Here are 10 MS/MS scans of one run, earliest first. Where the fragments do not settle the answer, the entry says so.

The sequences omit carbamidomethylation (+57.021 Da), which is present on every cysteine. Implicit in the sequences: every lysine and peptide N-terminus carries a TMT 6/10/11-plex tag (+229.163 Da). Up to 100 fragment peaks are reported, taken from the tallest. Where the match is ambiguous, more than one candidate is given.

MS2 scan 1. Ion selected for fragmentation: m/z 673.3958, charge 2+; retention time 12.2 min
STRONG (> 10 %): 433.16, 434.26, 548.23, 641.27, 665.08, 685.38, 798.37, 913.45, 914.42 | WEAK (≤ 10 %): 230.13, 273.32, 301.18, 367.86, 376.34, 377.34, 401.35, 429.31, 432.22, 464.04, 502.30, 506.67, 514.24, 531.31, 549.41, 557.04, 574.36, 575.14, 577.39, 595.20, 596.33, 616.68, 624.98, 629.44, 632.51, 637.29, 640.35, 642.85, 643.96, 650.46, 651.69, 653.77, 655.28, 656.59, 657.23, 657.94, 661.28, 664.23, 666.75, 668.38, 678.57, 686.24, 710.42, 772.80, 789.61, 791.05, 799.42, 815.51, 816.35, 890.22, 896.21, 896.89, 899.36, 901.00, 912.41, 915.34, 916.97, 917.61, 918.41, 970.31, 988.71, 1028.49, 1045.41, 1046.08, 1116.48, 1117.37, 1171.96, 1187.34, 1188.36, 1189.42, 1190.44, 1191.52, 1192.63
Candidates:
  AQQQLN[Deamidated]GK - confident
Interpreted peaks: 301.18 = b1 | 376.34 = y1 | 429.31 = b2 | 433.16 = y2 | 434.26 = y2 M+1 | 531.31 = y3-NH3 | 548.23 = y3 | 549.41 = y3 M+1 | 661.28 = y4 | 665.08 = parent-NH3²⁺ | 685.38 = b4 | 686.24 = b4 M+1 | 798.37 = b5 | 799.42 = b5 M+1 | 913.45 = b6 | 914.42 = b6 M+1 | 1028.49 = y7-NH3 | 1045.41 = y7

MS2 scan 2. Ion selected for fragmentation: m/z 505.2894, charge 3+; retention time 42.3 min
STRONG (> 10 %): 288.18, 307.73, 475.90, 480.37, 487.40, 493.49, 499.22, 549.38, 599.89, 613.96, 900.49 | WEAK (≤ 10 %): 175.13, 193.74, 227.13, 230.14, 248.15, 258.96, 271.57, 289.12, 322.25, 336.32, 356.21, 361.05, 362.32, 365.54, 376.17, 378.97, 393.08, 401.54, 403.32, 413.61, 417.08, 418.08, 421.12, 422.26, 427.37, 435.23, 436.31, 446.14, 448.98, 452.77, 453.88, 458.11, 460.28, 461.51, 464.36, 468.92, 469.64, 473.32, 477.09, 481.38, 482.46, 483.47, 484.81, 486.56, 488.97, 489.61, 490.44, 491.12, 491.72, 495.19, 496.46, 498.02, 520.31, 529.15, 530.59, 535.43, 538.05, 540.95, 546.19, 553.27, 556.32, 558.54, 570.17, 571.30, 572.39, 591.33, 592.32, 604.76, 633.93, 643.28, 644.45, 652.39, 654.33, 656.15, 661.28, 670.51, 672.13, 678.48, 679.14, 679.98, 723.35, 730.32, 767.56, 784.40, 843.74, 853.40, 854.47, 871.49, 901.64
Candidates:
  RIN[Deamidated]GLSPEEIR - confident
Interpreted peaks: 175.13 = y1 | 288.18 = y2 | 307.73 = b3²⁺ | 322.25 = y5²⁺ | 417.08 = y3 | 418.08 = y3 M+1 | 422.26 = y7²⁺ | 436.31 = b6²⁺ | 475.90 = b7-H2O²⁺ | 484.81 = b7²⁺ | 549.38 = b8²⁺ | 613.96 = b9²⁺ | 643.28 = y5 | 644.45 = y5 M+1 | 654.33 = b4-NH3 | 670.51 = b10²⁺ | 730.32 = y6 | 900.49 = y8 | 901.64 = y8 M+1

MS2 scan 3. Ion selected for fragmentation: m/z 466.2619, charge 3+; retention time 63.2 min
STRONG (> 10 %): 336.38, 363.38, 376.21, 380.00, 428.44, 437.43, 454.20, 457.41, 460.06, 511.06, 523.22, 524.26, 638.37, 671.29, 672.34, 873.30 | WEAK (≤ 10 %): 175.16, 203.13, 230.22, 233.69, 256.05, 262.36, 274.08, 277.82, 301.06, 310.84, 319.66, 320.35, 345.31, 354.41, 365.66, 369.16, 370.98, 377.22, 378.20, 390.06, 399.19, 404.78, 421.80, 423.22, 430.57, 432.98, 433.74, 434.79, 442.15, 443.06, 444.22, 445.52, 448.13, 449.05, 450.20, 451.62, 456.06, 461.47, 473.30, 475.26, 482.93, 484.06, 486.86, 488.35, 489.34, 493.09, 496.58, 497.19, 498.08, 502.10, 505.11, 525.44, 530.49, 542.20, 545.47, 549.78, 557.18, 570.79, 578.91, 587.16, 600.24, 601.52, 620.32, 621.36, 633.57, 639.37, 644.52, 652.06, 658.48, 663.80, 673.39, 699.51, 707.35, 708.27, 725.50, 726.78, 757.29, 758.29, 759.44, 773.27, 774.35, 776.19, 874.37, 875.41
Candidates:
  SPWASDFK picked at isotope +1 - confident
Interpreted peaks: 336.38 = b4²⁺ | 354.41 = y4-H2O²⁺ | 363.38 = y4²⁺ | 376.21 = y1 | 377.22 = y1 M+1 | 380.00 = b5²⁺ | 428.44 = b6-H2O²⁺ | 437.43 = b6²⁺ | 460.06 = parent-H2O³⁺ | 511.06 = b7²⁺ | 523.22 = y2 | 524.26 = y2 M+1 | 600.24 = b3 | 620.32 = y3-H2O | 638.37 = y3 | 639.37 = y3 M+1 | 671.29 = b4 | 672.34 = b4 M+1 | 758.29 = b5 | 759.44 = b5 M+1 | 873.30 = b6 | 874.37 = b6 M+1

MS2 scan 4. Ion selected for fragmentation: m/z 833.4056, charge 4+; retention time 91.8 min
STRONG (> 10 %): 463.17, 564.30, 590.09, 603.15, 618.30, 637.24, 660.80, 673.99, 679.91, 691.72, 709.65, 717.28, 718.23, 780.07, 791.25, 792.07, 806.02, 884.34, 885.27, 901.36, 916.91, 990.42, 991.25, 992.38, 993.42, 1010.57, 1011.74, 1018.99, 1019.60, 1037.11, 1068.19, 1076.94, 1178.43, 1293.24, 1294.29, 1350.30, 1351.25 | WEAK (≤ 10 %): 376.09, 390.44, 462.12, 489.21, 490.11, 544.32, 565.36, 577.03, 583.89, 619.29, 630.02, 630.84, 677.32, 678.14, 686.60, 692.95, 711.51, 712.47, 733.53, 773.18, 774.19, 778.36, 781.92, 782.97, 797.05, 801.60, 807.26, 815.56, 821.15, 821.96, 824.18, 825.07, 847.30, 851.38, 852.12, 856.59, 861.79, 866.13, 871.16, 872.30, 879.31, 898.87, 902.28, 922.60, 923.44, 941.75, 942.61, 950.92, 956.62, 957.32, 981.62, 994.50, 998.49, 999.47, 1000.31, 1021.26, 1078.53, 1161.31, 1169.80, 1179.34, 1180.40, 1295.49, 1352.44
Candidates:
  CVEVDCWDGPDGEPIVHHGYTLTSK picked at isotope +1 - confident
Interpreted peaks: 463.17 = y2 | 489.21 = b2 | 564.30 = y3 | 565.36 = y3 M+1 | 618.30 = b3 | 619.29 = b3 M+1 | 660.80 = y16³⁺ | 677.32 = y4 | 679.91 = y17³⁺ | 717.28 = b4 | 718.23 = y18³⁺ | 778.36 = y5 | 780.07 = y19³⁺ | 791.25 = y12²⁺ | 851.38 = b20³⁺ | 884.34 = y14²⁺ | 885.27 = b21³⁺ | 990.42 = y16²⁺ | 998.49 = y7 | 1018.99 = y17²⁺ | 1076.94 = y18²⁺ | 1169.80 = y19²⁺ | 1178.43 = b7 | 1179.34 = b7 M+1

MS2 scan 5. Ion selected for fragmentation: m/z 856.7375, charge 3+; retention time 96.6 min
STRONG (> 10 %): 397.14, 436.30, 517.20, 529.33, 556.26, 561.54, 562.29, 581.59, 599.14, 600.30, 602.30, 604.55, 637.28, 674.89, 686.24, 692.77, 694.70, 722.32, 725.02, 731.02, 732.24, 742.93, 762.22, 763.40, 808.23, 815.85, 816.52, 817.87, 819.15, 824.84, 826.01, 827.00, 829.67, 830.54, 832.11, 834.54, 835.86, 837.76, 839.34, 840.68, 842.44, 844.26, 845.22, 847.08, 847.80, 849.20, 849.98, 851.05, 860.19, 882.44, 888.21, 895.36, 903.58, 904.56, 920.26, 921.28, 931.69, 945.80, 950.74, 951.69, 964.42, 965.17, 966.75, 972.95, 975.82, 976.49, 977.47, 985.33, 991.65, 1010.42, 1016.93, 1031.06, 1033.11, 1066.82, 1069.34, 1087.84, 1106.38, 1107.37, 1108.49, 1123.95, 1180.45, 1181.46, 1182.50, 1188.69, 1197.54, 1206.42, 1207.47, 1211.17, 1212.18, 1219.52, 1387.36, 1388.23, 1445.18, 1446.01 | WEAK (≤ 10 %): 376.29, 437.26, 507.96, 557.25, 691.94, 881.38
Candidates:
  DLASSCTSEPALDAASYYNFR picked at isotope +1 - confident
Interpreted peaks: 436.30 = y3 | 529.33 = b3 | 599.14 = y4 | 600.30 = y4 M+1 | 674.89 = b11²⁺ | 694.70 = y12²⁺ | 762.22 = y5 | 824.84 = b14²⁺ | 849.20 = y6 | 860.19 = b15²⁺ | 903.58 = b16²⁺ | 920.26 = y7 | 921.28 = y7 M+1 | 964.42 = b7 | 976.49 = y17²⁺ | 991.65 = y8 | 1066.82 = b18²⁺ | 1106.38 = y9 | 1180.45 = b9 | 1219.52 = y10

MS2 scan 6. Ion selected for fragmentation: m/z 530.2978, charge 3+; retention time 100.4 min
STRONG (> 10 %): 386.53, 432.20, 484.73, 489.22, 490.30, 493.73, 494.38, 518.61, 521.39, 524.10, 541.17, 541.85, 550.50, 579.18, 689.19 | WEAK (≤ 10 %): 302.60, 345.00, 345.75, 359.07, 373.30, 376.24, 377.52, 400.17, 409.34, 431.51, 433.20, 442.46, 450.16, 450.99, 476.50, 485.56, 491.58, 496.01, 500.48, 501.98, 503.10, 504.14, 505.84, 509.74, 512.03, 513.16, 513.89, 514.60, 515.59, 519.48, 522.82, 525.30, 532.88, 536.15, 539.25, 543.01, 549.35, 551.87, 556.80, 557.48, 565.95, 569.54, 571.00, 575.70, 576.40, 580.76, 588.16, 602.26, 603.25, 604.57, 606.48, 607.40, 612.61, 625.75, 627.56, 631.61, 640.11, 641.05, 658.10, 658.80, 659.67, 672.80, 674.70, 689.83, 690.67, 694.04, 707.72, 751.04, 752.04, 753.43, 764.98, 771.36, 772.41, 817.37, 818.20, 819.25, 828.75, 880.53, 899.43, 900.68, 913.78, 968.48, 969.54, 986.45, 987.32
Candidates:
  LDISIQSLGPCR picked at isotope +1 - confident
Interpreted peaks: 409.34 = y7²⁺ | 432.20 = y3 | 433.20 = y3 M+1 | 484.73 = b7-H2O²⁺ | 489.22 = y4 | 490.30 = y4 M+1 | 493.73 = b7²⁺ | 524.10 = parent-H2O³⁺ | 541.17 = b8-H2O²⁺ | 550.50 = b8²⁺ | 579.18 = b9²⁺ | 602.26 = y5 | 689.19 = y6 | 753.43 = b5-H2O | 771.36 = b5 | 772.41 = b5 M+1 | 817.37 = y7 | 899.43 = b6 | 986.45 = b7 | 987.32 = b7 M+1

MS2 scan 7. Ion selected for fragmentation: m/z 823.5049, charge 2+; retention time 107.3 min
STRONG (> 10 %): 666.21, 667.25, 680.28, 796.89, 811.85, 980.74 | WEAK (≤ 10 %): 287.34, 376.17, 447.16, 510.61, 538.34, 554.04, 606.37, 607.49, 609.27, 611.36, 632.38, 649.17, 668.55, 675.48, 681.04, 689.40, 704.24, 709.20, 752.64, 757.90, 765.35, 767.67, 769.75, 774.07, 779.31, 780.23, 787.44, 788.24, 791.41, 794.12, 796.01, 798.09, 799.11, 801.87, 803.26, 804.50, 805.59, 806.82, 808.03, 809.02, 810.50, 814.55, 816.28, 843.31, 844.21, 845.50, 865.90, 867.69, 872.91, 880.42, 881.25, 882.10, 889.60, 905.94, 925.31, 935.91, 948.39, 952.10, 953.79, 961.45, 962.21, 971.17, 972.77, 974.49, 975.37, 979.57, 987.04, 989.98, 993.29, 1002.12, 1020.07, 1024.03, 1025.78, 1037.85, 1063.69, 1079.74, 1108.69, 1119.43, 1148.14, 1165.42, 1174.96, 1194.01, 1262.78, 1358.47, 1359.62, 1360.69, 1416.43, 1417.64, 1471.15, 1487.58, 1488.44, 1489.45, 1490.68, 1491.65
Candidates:
  GPPGAGLTVPPALLR picked at isotope +1 - unlikely
Interpreted peaks: 538.34 = b4 | 609.27 = b5 | 666.21 = b6 or y6 | 680.28 = y14²⁺ | 880.42 = b8 | 881.25 = b8 M+1

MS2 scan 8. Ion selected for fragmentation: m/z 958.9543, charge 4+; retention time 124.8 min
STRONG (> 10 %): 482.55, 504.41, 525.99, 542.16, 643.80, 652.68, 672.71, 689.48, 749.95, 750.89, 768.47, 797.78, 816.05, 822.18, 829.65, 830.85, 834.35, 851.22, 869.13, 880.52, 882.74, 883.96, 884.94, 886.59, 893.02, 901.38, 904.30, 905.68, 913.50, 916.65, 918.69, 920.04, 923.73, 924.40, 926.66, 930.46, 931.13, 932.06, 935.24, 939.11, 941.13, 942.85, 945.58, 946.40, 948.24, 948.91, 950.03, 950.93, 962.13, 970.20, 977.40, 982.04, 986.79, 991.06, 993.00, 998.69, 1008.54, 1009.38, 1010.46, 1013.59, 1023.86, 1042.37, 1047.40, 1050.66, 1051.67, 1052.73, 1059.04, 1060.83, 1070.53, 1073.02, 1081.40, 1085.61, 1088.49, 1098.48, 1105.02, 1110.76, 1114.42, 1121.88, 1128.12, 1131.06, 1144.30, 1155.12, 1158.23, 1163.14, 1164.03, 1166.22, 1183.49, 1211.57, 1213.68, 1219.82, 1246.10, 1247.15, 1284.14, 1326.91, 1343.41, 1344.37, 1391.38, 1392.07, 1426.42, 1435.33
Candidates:
  IDDIYGDQHLVCTCPPM[Oxidation]EVYESPFSEQK picked at isotope +1 - possible
Interpreted peaks: 504.41 = y2 | 749.95 = b11²⁺ | 880.52 = b13²⁺ | 1131.06 = b17²⁺ | 1391.38 = b21²⁺

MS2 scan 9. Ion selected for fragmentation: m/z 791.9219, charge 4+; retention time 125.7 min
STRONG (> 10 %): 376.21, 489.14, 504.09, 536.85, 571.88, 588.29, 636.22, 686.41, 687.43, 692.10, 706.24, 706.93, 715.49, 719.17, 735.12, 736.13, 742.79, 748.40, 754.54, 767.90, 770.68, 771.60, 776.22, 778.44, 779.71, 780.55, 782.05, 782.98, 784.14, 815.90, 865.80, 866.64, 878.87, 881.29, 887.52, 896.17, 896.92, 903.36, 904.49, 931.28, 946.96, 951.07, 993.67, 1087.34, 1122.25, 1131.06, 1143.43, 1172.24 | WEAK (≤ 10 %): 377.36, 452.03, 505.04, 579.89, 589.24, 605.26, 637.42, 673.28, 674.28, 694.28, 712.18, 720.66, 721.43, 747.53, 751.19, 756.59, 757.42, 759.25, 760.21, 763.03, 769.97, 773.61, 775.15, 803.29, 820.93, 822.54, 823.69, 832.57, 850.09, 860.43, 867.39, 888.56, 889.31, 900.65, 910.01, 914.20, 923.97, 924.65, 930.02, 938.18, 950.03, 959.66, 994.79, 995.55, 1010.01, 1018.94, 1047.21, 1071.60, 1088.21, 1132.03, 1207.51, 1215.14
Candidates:
  TQEFPAPAAETGAETSVALALGTDTQK picked at isotope +2 - likely
  TQ[Deamidated]EFPAPAAETGAETSVALALGTDTQK picked at isotope +1 - unlikely
Interpreted peaks, assuming the first: 376.21 = y1 | 377.36 = y1 M+1 | 504.09 = y2 | 605.26 = y3 | 735.12 = b4 | 803.29 = y5-H2O | 860.43 = y6-H2O | 865.80 = b15²⁺ | 896.17 = y16²⁺ | 903.36 = b6 | 1071.60 = b8 | 1131.06 = y21²⁺

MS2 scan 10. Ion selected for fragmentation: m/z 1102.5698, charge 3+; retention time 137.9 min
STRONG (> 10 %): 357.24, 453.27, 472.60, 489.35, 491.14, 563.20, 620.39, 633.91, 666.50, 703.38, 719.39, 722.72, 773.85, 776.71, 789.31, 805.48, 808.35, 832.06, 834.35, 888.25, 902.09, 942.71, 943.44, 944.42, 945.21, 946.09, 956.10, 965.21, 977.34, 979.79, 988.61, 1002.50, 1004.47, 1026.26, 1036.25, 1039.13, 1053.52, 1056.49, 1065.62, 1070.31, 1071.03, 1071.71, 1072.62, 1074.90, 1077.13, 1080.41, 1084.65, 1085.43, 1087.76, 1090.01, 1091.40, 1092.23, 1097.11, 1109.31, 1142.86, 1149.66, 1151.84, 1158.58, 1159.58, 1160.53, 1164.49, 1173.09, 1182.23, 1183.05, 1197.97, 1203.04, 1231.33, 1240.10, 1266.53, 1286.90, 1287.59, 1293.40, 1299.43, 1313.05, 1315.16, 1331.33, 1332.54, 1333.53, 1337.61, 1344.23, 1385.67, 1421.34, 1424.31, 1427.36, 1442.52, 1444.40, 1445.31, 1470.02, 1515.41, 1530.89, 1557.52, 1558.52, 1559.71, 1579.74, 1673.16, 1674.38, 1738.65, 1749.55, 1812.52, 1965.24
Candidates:
  FADVGLGENQALLDSDSGGASQPLLEDK picked at isotope +1 - possible
  FADVGLGEN[Deamidated]QALLDSDSGGASQPLLEDK - unlikely
  FADVGLGENQALLDSDSGGASQ[Deamidated]PLLEDK - unlikely
  FADVGLGENQ[Deamidated]ALLDSDSGGASQPLLEDK - unlikely
Interpreted peaks, assuming the first: 491.14 = y2 | 563.20 = b3 | 620.39 = y3 | 719.39 = b5 | 943.44 = y6 | 1071.71 = y7 | 1158.58 = y8 | 1293.40 = y23²⁺ | 1331.33 = b11 | 1444.40 = b12 | 1445.31 = b12 M+1 | 1557.52 = b13

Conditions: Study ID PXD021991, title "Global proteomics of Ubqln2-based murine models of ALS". The study covers Homo sapiens and Mus musculus. Proteolytic enzyme: trypsin. Peptides were fragmented with CID. Expect fragment mass errors of up to 0.5 m/z.